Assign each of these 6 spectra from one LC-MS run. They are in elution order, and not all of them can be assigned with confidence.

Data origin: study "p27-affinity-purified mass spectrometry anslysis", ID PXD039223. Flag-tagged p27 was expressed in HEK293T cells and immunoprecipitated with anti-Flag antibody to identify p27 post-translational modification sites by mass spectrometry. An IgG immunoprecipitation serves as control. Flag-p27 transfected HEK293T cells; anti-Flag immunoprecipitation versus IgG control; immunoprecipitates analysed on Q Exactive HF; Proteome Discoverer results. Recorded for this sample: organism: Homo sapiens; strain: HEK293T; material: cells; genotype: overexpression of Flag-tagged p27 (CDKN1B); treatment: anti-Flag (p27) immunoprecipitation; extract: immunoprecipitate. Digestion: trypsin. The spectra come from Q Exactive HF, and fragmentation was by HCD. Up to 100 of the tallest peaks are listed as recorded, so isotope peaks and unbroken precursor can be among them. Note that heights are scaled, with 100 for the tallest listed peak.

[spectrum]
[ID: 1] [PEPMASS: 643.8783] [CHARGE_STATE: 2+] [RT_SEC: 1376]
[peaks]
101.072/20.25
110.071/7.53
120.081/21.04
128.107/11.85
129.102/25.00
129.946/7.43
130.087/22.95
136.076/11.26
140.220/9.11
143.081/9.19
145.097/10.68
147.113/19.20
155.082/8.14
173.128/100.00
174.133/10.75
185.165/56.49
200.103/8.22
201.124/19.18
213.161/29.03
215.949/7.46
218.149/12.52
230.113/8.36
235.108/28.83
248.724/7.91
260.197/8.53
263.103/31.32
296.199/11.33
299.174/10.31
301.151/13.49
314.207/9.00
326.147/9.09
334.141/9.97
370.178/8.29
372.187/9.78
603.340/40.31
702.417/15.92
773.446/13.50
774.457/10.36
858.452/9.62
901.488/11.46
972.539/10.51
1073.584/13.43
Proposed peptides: {"VITAQAVGGTGALK isolated at M+1": 0.99}
Molecular formula: C56H100N16O18; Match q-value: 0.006; Neutral mass: 1285.742 Da (M+1 peak)
Annotated peaks: 185.17 (a2), 603.34 (y7), 213.16 (b2), 129.10 (y1-18), 130.09 (y1-17), 101.07 (immonium Q), 147.11 (y1), 702.42 (y8), 773.45 (y9), 301.15 (int TAQ), 1073.58 (y12), 296.20 (b3-18), 972.54 (y11), 299.17 (int QAV), 372.19 (int TAQA), 314.21 (b3), 260.20 (y2), 230.11 (int TGA)

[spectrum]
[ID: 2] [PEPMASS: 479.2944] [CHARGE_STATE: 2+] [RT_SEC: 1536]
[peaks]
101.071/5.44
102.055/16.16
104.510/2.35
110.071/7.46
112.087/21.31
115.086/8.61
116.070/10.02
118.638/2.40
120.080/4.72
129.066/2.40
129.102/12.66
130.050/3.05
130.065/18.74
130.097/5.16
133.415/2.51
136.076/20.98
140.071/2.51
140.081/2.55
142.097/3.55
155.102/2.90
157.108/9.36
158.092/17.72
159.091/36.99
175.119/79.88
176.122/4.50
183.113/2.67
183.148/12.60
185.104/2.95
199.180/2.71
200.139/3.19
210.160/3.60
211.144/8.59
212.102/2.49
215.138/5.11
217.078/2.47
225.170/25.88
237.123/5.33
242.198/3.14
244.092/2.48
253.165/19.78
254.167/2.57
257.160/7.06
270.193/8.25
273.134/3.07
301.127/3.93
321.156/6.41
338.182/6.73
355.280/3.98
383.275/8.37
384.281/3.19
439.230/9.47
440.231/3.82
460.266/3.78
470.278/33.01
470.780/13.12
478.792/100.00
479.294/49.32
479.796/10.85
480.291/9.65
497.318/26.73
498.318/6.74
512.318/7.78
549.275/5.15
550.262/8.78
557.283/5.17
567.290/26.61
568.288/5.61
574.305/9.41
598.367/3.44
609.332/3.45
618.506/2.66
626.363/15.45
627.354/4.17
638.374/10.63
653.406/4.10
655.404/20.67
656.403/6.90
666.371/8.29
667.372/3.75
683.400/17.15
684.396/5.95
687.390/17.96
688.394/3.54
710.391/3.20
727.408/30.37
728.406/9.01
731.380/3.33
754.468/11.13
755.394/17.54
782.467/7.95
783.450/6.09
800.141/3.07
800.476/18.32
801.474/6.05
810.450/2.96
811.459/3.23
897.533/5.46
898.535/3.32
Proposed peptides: {"RLLNERR isolated at M+1": 0.50, "RIINERR isolated at M+1": 0.50}
Leucine and isoleucine cannot be told apart here.
Neutral mass: 956.574 Da (M+1 peak)
Annotated peaks (best match): 478.79 (precursor^2), 175.12 (y1), 479.29 (precursor^2 isotope), 470.28 (precursor-17^2), 497.32 (b4), 112.09 (immonium R-17), 253.17 (b2-17), 800.48 (y6), 687.39 (y5), 158.09 (y1-17), 102.06 (immonium E), 626.36 (b5), 470.78 (precursor-17^2 isotope), 754.47 (a6), 479.80 (precursor^2 2nd isotope), 574.31 (y4), 157.11 (y1-18), 383.28 (b3), 270.19 (b2), 782.47 (b6), 498.32 (b4 isotope), 783.45 (y6-17), 801.47 (y6 isotope), 557.28 (y4-17), 176.12 (y1 isotope), 355.28 (a3), 460.27 (y3), 688.39 (y5 isotope), 609.33 (b5-17), 598.37 (a5), 384.28 (b3 isotope), 242.20 (a2), 254.17 (b2-17 isotope)

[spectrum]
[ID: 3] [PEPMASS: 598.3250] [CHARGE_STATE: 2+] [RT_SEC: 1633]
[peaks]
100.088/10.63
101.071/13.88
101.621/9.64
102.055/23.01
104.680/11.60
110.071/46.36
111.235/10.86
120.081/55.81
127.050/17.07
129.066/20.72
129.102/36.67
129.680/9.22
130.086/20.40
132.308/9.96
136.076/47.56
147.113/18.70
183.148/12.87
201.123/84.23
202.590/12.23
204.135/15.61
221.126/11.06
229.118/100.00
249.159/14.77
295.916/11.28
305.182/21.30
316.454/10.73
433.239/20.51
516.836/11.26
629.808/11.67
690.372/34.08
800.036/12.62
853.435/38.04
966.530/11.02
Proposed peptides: {"VELYGSLGATGK isolated at M+1": 0.99}
Molecular formula: C53H87N13O18; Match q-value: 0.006; Neutral mass: 1194.635 Da (M+1 peak)
Annotated peaks: 229.12 (b2), 201.12 (a2), 136.08 (immonium Y), 853.44 (y9), 129.10 (y1-18), 690.37 (y8), 102.06 (immonium E), 305.18 (y3), 129.07 (int GA), 433.24 (y5), 130.09 (y1-17), 147.11 (y1), 204.14 (y2), 101.07 (int GA-28), 966.53 (y10)

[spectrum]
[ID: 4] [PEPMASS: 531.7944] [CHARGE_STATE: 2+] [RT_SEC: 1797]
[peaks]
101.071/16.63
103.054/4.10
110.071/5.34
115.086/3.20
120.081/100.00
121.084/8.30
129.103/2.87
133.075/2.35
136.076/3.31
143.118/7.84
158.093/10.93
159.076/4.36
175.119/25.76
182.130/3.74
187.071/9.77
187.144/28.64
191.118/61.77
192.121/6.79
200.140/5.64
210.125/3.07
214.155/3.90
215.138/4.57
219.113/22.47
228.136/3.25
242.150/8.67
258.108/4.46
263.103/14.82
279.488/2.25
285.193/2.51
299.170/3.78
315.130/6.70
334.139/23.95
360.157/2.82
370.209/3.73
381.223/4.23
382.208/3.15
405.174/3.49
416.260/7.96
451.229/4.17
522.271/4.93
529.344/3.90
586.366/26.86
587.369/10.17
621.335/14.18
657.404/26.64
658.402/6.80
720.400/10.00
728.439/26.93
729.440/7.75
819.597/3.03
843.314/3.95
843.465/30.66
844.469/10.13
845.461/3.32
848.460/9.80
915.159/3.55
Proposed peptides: {"AFDAAGIQIR isolated at M+1": 0.50, "AFDAAGLQIR isolated at M+1": 0.50}
Leucine and isoleucine cannot be told apart here.
Neutral mass: 1061.574 Da (M+1 peak)
Annotated peaks (best match): 120.08 (immonium F), 191.12 (a2), 843.47 (y8), 728.44 (y7), 586.37 (y5), 657.40 (y6), 175.12 (y1), 334.14 (b3), 219.11 (b2), 101.07 (immonium Q), 263.10 (int FD), 158.09 (y1-17), 587.37 (y5 isotope), 844.47 (y8 isotope), 187.07 (int DA), 242.15 (int IQ), 121.08 (immonium F isotope), 416.26 (y3), 729.44 (y7 isotope), 658.40 (y6 isotope), 192.12 (a2 isotope), 315.13 (int DAAG), 258.11 (int DAA), 159.08 (int DA-28), 529.34 (y4), 214.16 (int IQ-28), 299.17 (int GIQ), 370.21 (int AGIQ), 405.17 (b4)

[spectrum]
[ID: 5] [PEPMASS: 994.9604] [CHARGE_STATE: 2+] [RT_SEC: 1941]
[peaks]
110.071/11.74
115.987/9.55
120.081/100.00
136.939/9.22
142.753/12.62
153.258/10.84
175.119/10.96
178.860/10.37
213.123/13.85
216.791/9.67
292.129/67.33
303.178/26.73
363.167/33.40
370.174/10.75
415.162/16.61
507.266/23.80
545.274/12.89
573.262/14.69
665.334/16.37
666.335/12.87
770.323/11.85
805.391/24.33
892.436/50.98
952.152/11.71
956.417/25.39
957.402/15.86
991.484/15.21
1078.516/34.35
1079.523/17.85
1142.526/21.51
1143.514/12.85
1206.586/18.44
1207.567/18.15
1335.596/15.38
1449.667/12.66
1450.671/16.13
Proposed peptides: {"SGFALNEQSVSGM[Oxidation]GTGFAGR": 0.90}
Molecular formula: C83H129N25O30S; Precursor error: +0.2 ppm; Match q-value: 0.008; Neutral mass: 1987.906 Da; Cleavage: one end was not made by the enzyme
Annotated peaks: 120.08 (immonium F), 292.13 (b3), 363.17 (b4), 303.18 (y3), 956.42 (y10), 805.39 (y9-64), 507.27 (y5), 1142.53 (y12), 1206.59 (y13-64), 665.33 (y7), 1450.67 (y15-64 isotope), 573.26 (b6-17), 666.34 (y7 isotope), 1449.67 (y15-64), 175.12 (y1)

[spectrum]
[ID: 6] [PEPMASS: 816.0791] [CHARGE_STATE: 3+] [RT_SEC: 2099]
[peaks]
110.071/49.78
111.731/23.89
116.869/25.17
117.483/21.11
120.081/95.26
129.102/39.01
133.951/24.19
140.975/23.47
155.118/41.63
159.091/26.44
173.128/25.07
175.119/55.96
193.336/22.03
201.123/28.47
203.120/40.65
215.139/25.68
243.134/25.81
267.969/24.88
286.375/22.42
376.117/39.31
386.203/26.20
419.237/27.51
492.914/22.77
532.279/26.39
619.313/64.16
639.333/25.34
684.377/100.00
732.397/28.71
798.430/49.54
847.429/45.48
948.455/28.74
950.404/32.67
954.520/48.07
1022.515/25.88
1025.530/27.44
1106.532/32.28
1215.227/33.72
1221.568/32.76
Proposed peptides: {"LEGQQVTGGVAAIDASTDISNVSGR isolated at M+1": 0.90}
Molecular formula: C100H169N31O40; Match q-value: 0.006; Neutral mass: 2445.215 Da (M+1 peak)
Annotated peaks: 619.31 (y6), 175.12 (y1), 847.43 (y8), 1221.57 (y12), 1106.53 (y11), 948.46 (y9), 732.40 (y7), 532.28 (y5), 386.20 (int QVTG), 1022.52 (b11-18), 243.13 (b2), 215.14 (a2)